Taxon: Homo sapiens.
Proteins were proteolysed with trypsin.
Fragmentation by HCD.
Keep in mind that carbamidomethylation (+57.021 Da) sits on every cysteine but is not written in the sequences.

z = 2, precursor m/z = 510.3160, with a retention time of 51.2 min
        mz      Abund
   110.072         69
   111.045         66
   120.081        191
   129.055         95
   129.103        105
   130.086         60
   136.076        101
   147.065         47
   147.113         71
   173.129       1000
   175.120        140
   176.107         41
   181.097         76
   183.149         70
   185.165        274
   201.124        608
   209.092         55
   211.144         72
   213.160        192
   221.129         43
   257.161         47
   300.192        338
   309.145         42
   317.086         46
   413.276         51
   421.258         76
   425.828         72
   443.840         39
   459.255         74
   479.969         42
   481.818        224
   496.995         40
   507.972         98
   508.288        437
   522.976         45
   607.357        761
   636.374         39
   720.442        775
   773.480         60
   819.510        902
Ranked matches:
* SIVLVSFVR 99%
Mods: none
Molecular formula: C48H82N12O12
Precursor error: -0.1 ppm
Intensity explained: 76%
Cleavages seen: 6 of 8
Source protein: DNA replication ATP-dependent helicase/nuclease DNA2 (DNA2, P51530)
Protein positions: 975-983
Precursor neutral mass: 1018.617 Da
Order taken from the database: S1-I2, F7-V8
Peak labels: a2 (173.129), y7 (819.510), y6 (720.442), y5 (607.357), b2 (201.124), y4 (508.288), b3 (300.192), IV-CO internal (185.165), IV internal (213.160), imm. F (120.081), y1 (175.120), y3 (421.258), b4 (413.276), y2-NH3 (257.161)